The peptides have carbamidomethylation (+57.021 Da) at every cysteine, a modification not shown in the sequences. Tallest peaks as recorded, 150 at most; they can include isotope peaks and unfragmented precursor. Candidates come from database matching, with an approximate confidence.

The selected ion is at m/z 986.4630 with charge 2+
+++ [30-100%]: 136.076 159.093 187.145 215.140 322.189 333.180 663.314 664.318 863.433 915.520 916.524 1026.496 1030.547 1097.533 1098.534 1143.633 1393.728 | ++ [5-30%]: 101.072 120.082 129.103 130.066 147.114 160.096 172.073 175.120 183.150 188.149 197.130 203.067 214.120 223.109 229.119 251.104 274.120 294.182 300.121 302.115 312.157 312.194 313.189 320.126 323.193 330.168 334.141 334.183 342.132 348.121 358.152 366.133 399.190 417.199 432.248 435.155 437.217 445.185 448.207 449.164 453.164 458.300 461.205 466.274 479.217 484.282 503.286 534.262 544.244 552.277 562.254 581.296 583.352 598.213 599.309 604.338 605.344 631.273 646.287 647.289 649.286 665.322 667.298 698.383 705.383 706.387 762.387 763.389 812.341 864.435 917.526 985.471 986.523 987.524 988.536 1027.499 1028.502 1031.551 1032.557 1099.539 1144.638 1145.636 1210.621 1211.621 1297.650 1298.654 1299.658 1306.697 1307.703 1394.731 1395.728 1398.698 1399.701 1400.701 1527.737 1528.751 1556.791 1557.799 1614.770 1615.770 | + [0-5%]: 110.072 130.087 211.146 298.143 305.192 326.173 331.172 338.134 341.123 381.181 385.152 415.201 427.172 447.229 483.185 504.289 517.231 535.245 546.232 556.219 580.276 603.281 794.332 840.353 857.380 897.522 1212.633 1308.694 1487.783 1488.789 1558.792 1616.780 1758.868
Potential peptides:
- GNWSETSIAYTVPEDFR, 99%
PTMs: none; Molecular formula: C88H126N22O30; Theoretical neutral mass: 1970.9010 Da; Error: +5.3 ppm; Matched intensity: 43%; Bonds covered: 14 of 16; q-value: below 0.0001; Protein: Glycerol-3-phosphate dehydrogenase [NAD(+)] 2 (GPD2, Q59W33); Observed mass: 1970.911 Da
Interpreted peaks:
322.19	y_2
663.31	y_5
159.09	imm W
1097.53	y_9
1026.50	y_8
136.08	imm Y
1098.53	y_9 iso1
664.32	y_5 iso1
863.43	y_7
1027.50	y_8 iso1
1297.65	y_11
1398.70	y_12
762.39	y_6
1210.62	y_10
1298.65	y_11 iso1
323.19	y_2 iso1
1399.70	y_12 iso1
175.12	y_1
1099.54	y_9 iso2
864.44	y_7 iso1
646.29	y_5-NH3
1211.62	y_10 iso1
1614.77	y_14
358.15	b_3
1615.77	y_14 iso1
120.08	imm F
437.22	y_3
763.39	y_6 iso1
665.32	y_5 iso2
1299.66	y_11 iso2
1528.75	y_13 iso1
1400.70	y_12 iso2
160.10	imm W iso1
1527.74	y_13
342.13	PED internal
172.07	b_2
1028.50	y_8 iso2
647.29	y_5-NH3 iso1
445.19	b_4
556.22	b_5-H2O
1616.78	y_14 iso2
326.17	VPE internal
427.17	b_4-H2O
1212.63	y_10 iso2
341.12	b_3-NH3
857.38	b_8-H2O
Probably co-isolated: TLDSYSYIDPITTAVGEK [z=2] - y_1 147.11, b_2 215.14, b_3 330.17, y_3 333.18, b_4 417.20, y_4 432.25, y_5 503.29, b_6 667.30, y_7 705.38, y_9 915.52, y_10 1030.55, y_11 1143.63, y_12 1306.70, y_13 1393.73, y_14 1556.79

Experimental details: The sample under study is from Candida albicans. Digested with trypsin. Instrument: LTQ Orbitrap Elite (fragmentation by HCD).